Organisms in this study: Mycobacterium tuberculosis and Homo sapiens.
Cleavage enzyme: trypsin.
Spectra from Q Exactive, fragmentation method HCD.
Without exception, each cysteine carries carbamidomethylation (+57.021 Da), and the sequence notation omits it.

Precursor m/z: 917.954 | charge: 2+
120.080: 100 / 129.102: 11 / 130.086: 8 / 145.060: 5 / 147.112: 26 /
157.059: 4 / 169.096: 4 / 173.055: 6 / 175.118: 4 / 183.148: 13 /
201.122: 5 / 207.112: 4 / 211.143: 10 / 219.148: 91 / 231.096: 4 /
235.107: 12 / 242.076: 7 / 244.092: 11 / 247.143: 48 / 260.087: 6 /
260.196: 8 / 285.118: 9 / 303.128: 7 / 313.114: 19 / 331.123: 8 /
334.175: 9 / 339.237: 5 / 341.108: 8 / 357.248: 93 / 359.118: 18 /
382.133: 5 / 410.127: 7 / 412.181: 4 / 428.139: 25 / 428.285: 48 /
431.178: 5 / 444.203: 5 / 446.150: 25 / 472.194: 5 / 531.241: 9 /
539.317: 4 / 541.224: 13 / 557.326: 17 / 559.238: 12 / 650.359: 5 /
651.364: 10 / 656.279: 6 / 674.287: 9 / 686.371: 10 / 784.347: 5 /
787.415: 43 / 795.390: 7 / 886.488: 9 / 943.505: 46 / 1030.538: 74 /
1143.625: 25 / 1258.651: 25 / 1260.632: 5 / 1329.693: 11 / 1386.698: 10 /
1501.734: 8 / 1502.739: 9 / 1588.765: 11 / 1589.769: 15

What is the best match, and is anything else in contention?
VFSN(+0.98)GADLSGVTEEAPLK 0.99

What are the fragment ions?
y1+ at 147.112; y2+ at 260.196; y3+ at 357.248; y4+ at 428.285; y5+ at 557.326; y6+ at 686.371; y7+ at 787.415; y8+ at 886.488; y9+ at 943.505; y10+ at 1030.538; y11+ at 1143.625; y12+ at 1258.651; y13+ at 1329.693; y14+ at 1386.698; y15+ at 1501.734; y16+ at 1588.765; b2+ at 247.143; b3+ at 334.175; y1-H2O+ at 129.102; y1-NH3+ at 130.086; y3-H2O+ at 339.237; y5-H2O+ at 539.317; a2+ at 219.148; internal SG at 145.060; internal AP at 169.096; internal N(+0.98)G at 173.055; internal PL-CO at 183.148; internal LS at 201.122; internal FS-CO at 207.112; internal PL at 211.143; internal TE at 231.096; internal FS at 235.107; internal SN(+0.98)G-H2O at 242.076; internal N(+0.98)GA at 244.092; internal SN(+0.98)G at 260.087; internal SN(+0.98)GA at 331.123; internal N(+0.98)GAD at 359.118; internal TEEA at 431.178; imm F at 120.080; y15+ isotope at 1502.739; y16+ isotope at 1589.769

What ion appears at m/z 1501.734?
m/z 1501.734, ion y15+, the last 15 residues (NGADLSGVTEEAPLK), charge 1+.